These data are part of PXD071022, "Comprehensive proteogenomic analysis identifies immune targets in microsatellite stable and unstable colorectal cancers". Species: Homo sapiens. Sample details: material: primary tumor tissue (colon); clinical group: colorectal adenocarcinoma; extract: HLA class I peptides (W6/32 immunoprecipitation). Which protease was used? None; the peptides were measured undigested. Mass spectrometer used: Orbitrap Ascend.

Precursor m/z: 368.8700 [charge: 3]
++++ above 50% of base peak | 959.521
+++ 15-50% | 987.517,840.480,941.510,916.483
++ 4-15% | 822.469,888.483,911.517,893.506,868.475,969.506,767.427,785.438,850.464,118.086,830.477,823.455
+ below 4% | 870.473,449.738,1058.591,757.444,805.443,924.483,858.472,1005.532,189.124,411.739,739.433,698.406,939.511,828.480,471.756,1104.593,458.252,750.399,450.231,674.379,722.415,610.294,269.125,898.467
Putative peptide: ERKQRSMAV - 0.99
PTMs: none | Elemental formula: C44H81N17O14S | Mass error: +1.1 ppm | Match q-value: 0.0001 | Protein's organism: Homo sapiens | Residues the ladder does not order: E1-R5
Fragment ions: y1 = 118.086 | y2 = 189.124 | b2-NH3 = 269.125 | b7-H2O++ = 449.738 | b7-NH3++ = 450.231 | b5 = 698.406 | a6 = 757.444 | b6-H2O = 767.427 | b6 = 785.438 | a7 = 888.483 | b7-H2O = 898.467 | b7 = 916.483 | a8 = 959.521 | b8-H2O = 969.506 | b8 = 987.517 | parent = 1104.593